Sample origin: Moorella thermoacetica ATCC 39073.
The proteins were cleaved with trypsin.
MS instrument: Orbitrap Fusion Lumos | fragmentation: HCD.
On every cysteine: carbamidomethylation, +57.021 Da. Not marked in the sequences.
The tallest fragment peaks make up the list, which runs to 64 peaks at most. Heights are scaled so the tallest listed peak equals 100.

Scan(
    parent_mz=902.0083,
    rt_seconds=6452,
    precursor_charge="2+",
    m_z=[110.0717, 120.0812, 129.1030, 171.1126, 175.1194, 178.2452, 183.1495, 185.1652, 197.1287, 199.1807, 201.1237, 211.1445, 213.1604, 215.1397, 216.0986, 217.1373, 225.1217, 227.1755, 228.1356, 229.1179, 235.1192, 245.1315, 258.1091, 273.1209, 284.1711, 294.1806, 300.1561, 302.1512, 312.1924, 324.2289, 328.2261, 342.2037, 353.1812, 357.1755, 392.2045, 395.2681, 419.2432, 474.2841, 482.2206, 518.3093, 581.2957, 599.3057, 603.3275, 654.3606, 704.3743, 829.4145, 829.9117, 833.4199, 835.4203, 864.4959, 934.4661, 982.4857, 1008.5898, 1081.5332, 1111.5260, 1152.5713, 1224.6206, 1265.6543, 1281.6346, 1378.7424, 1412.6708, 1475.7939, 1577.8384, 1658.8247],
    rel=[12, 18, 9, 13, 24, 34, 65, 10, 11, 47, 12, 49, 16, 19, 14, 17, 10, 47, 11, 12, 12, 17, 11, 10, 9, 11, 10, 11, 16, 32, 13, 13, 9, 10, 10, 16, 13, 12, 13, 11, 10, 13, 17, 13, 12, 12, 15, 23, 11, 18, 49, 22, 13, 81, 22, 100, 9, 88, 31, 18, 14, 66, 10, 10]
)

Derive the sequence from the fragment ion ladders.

Precursor m/z 902.0083, charge 2+, neutral mass 1802.002 Da.

Beginning at water plus a proton (19.018), read the y ions from the C-terminus:
y1 175.1194: +156.1016 = R
y3 474.2841: +299.1647 = maybe L/I + W; order not shown
y4 603.3275: +129.0434 = E
y6 833.4199: +230.0924 = maybe E + T, or M + V; order not shown
y7 934.4661: +101.0462 = T
y8 1081.5332: +147.0671 = F
y9 1152.5713: +71.0381 = A
y10 1265.6543: +113.0830 = L/I
y11 1378.7424: +113.0881 = L/I
y12 1475.7939: +97.0515 = P
From: last y ion; to: whole peptide (MH+); difference: 327.22 = a gap (residues unknown)

b series | from N-terminus | start H+ (1.007):
b2 227.1755: +226.1682 = tentatively L/I + L/I
b3 328.2261: +101.0506 = T

Putting the steps together: [226.1682 Da]TPLLAFT[230.0924 Da]E[299.1647 Da]R. This is not a full sequence. Mass does not tell L from I, so L stands for either.

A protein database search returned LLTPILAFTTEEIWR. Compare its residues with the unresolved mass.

- LL: calculated 226.168, observed 226.1682
- TE: calculated 230.090, observed 230.0924
- IW: calculated 299.163, observed 299.1647
Its calculated mass is 1801.998 Da, and the precursor gives 1802.002.

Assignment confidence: 99%
Peak labels: 175.1194 [y1 +R]; 474.2841 [y3 +IW]; 603.3275 [y4 +E]; 833.4199 [y6 +TE]; 934.4661 [y7 +T]; 1081.5332 [y8 +F]; 1152.5713 [y9 +A]; 1265.6543 [y10 +L]; 1378.7424 [y11 +I]; 1475.7939 [y12 +P]; 227.1755 [b2 +LL]; 328.2261 [b3 +T]; 199.1807 [a2]; 183.1495 [internal PI-CO]; 197.1287 [internal LT-H2O]; 211.1445 [internal PI]; 215.1397 [internal LT]; 294.1806 [internal LTP-H2O]; 312.1924 [internal LTP]; 324.2289 [internal PIL]; 395.2681 [internal PILA]; 120.0812 [imm(F)]
Likely also present: MLFMGLEFMGEVPFR, charge 2, m/z 902.43; its peaks: 245.1315 [b2]; 392.2045 [b3]; 419.2432 [y3]; 518.3093 [y4]; 704.3743 [y6]; 835.4203 [y7]; 982.4857 [y8]; 1111.5260 [y9]; 1281.6346 [y11]; 1412.6708 [y12]